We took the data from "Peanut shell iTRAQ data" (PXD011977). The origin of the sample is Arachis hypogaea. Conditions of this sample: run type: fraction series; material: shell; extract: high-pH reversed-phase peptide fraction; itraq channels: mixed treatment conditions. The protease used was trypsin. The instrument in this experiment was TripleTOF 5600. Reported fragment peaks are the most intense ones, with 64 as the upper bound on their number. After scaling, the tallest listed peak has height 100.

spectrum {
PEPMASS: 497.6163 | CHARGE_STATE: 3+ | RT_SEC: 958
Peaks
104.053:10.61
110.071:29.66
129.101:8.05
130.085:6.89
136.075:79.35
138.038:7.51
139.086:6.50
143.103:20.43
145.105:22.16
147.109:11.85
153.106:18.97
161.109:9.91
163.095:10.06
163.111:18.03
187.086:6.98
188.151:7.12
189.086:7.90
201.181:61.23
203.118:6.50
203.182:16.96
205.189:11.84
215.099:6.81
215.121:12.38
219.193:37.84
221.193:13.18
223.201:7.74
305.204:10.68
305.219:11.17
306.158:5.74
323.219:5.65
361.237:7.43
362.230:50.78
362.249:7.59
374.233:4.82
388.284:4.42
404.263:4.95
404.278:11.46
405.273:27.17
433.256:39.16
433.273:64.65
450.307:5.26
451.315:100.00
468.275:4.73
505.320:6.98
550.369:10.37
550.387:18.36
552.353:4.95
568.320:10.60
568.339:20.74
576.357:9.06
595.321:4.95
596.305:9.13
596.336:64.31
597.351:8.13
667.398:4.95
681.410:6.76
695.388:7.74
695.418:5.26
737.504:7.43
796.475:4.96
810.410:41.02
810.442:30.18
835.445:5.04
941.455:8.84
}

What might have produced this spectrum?
(+304.21)-GAYVDMVK(+304.21)
Confidence: 0.99

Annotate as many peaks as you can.
* 451.315 = y1
* 550.387 = y2
* 681.410 = y3
* 796.475 = y4
* 362.230 = b1
* 433.273 = b2
* 596.336 = b3
* 695.388 = b4
* 810.442 = b5
* 941.455 = b6
* 405.273 = a2
* 568.339 = a3
* 667.398 = a4
* 215.099 = int(VD)
* 104.053 = imm M
* 136.075 = imm Y

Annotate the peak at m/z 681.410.
It is y3 at m/z 681.410: the last 3 residues (MVK), charge 1+.